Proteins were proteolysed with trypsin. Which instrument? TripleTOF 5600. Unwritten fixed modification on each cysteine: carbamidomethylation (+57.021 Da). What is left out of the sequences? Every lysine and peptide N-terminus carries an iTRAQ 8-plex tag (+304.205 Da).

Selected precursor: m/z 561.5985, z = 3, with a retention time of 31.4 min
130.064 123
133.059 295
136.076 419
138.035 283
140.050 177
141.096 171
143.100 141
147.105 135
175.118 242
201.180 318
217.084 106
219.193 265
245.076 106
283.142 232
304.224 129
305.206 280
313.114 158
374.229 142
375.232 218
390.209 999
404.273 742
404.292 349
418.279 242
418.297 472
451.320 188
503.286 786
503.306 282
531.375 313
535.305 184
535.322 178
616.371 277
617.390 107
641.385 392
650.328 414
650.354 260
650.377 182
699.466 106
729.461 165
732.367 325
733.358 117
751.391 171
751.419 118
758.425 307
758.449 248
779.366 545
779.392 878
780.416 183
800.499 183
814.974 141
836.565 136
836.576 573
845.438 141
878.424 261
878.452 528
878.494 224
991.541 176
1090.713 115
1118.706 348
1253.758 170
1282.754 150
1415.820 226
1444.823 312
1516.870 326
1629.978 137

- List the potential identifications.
  VMDEVLESNQTN 0.99

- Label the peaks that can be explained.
  133.059 y1 | 217.084 y2-NH3 | 404.273 b1 | 535.322 b2 | 650.354 b3 | 751.391 a4 | 779.392 b4 | 878.452 b5 | 991.541 b6